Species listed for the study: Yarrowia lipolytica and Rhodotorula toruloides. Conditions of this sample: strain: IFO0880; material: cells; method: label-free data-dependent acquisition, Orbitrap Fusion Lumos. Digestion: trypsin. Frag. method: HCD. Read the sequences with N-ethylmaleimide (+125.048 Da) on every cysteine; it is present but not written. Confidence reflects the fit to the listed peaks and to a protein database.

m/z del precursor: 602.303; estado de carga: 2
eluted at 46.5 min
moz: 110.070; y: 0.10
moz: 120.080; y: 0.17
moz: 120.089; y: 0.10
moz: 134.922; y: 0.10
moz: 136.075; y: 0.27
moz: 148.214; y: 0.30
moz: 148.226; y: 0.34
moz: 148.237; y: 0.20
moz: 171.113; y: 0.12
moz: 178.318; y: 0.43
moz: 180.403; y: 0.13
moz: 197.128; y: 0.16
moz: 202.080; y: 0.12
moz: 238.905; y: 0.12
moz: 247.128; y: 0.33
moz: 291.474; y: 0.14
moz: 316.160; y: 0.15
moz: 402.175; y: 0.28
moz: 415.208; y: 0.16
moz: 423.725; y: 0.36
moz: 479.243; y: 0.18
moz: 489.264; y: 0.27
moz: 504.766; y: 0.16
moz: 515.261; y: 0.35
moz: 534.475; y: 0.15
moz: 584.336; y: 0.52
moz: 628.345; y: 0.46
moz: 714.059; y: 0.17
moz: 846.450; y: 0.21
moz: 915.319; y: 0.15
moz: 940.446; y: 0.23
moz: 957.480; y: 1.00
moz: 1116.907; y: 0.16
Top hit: YTHLLSNQLD - 0.99
Molecular formula: C53H82N14O18; Monoisotopic mass: 1202.5932 Da; Bond coverage: 5 of 9; Protein's organism: Rhodotorula toruloides; Measured neutral mass: 1202.591 Da
Interpreted peaks:
imm. H 110.070
imm. Y 136.075
int(SN) 202.080
y2 247.128
b3 402.175
b7²⁺ 415.208
b8²⁺ 479.243
b4 515.261
b5 628.345
b8-NH3 940.446
b8 957.480